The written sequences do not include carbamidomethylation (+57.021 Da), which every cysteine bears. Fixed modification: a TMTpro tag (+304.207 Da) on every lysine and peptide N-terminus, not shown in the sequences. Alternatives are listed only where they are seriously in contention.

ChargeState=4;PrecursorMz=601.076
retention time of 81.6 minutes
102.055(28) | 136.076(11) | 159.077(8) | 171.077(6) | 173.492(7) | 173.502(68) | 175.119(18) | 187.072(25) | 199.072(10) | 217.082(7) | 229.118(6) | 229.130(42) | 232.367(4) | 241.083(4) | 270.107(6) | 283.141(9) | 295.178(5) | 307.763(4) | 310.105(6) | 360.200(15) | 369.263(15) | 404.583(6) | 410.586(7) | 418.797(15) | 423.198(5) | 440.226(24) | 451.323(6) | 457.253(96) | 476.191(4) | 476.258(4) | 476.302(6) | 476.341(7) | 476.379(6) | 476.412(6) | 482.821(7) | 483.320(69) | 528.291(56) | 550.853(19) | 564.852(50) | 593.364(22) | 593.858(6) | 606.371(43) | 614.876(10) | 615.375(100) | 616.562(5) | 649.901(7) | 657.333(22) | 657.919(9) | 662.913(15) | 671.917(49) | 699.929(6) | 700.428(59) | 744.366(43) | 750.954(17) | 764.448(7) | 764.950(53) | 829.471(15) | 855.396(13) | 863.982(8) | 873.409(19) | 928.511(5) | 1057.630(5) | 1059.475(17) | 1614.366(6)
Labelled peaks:
175.12: y1
360.20: y3
457.25: y4
229.13: y4++
528.29: y5
657.33: y6
744.37: y7
873.41: y8
1059.48: y10
369.26: b1++
418.80: b2++
483.32: b3++
564.85: b4++
615.38: b5++
671.92: b6++
700.43: b7++
764.95: b8++
829.47: b9++
440.23: y4-NH3
855.40: y8-H2O
606.37: b5-H2O++
662.91: b6-H2O++
863.98: b10-H2O++
928.51: b11-H2O++
159.08: int GE-CO
187.07: int GE
199.07: int ES-H2O
217.08: int ES
229.12: int VE
283.14: int PGQ
102.06: imm. E
136.08: imm. Y
Proposed peptides:
* KVEYTLGEESEAPGQR [99%]
Monoisotopic mass: 2400.2782 Da
Bonds covered: 14 of 15
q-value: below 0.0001
Protein's organism: Mus musculus
Precursor neutral mass: 2400.275 Da

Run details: The sample derives from Mus musculus. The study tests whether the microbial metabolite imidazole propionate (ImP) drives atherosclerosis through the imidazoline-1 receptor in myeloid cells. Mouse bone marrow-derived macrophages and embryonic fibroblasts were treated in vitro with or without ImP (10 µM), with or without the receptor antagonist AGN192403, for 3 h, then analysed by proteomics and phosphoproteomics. The digesting enzyme was trypsin. Fragmentation by HCD; spectra measured on Orbitrap Fusion.